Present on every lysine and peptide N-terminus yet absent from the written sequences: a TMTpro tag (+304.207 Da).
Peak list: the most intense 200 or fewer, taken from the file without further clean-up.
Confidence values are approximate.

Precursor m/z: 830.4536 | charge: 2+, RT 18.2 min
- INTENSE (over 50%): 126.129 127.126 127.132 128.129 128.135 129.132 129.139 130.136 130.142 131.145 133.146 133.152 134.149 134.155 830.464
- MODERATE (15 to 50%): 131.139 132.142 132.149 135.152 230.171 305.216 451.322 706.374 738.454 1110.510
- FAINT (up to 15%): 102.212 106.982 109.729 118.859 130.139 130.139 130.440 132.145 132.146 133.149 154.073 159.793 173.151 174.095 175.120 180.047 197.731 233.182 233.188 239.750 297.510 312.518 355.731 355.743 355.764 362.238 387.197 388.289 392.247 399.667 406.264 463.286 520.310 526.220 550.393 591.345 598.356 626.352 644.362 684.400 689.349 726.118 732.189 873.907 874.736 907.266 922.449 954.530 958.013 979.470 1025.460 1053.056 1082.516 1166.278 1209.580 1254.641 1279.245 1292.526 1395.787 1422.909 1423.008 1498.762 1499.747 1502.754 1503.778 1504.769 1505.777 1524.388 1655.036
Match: TNADTDGMVK
Confidence: 99%
Also possible: -
Modified residues: only the fixed ones
Elemental formula: C57[13C]14H120N14[15N]4O24S
Calculated monoisotopic mass: 1658.8795 Da
Error: +7.9 ppm
Share of listed intensity explained: 82%
Bond coverage: 8 of 9
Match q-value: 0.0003
From protein: Dihydrolipoyl dehydrogenase, mitochondrial (Dld, O08749)
Organism: Mus musculus
Measured neutral mass: 1658.893 Da
Interpreted peaks: 126.129: reporter; 127.126: reporter; 127.132: reporter; 128.129: reporter; 128.135: reporter; 129.132: reporter; 129.139: reporter; 130.136: reporter; 130.139: reporter; 130.139: reporter; 130.142: reporter; 131.139: reporter; 131.145: reporter; 132.142: reporter; 132.145: reporter; 132.146: reporter; 132.149: reporter; 133.146: reporter; 133.149: reporter; 133.152: reporter; 134.149: reporter; 134.155: reporter; 135.152: reporter; 305.216: intact tag; 406.264: b1; 451.322: y1; 520.310: b2; 550.393: y2; 591.345: b3; 689.349: b4-NH3; 706.374: b4; 738.454: y4; 922.449: b6; 954.530: y6; 979.470: b7; 1082.516: a8; 1110.510: b8; 1209.580: b9; 1254.641: y9

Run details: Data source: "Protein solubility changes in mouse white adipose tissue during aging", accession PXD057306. Origin (species): Mus musculus. The study examines how protein solubility (the insoluble proteome) changes in mouse white adipose tissue with aging. Soluble and insoluble tissue fractions were labeled with 18-plex TMT, pooled into one mix, and analyzed as a series of basic pH reverse phase fractions. Experimental condition: run type: fraction series; material: white adipose tissue; fraction: basic pH reverse phase fraction 19. Peptides were produced with trypsin as the protease. Which instrument and fragmentation? Q Exactive HF and HCD.